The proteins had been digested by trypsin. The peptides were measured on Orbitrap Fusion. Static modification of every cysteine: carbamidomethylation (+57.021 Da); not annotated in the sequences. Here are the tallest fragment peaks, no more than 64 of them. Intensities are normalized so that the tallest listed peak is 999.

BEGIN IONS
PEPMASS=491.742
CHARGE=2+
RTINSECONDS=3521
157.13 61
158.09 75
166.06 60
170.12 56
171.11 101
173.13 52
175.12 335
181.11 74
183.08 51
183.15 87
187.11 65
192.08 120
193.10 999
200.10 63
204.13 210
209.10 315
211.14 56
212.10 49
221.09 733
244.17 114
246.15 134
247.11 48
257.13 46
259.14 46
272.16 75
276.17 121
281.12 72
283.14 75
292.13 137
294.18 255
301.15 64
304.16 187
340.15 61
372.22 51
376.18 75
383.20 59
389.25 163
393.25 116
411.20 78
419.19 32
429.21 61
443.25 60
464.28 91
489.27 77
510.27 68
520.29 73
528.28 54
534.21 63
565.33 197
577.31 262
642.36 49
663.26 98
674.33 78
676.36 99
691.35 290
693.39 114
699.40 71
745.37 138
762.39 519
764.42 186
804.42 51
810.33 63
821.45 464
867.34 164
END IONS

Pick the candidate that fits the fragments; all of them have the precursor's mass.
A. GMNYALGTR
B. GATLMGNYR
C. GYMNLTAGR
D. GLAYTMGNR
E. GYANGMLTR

Choice E (GYANGMLTR). Ion matches (b and y): 2 for A, 1 for B, 3 for C, 2 for D and 9 for E.

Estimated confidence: 99%
Annotated peaks: 175.12 (y1); 276.17 (y2); 389.25 (y3); 520.29 (y4); 577.31 (y5); 691.35 (y6); 762.39 (y7); 221.09 (b2); 292.13 (b3); 158.09 (y1-NH3); 259.14 (y2-NH3); 372.22 (y3-NH3); 674.33 (y6-NH3); 745.37 (y7-NH3); 193.10 (a2)
Another precursor seems to contribute: LGFEDDER [z=2] - 171.11 (b2); 304.16 (y2); 419.19 (y3); 534.21 (y4); 663.26 (y5); 810.33 (y6); 867.34 (y7)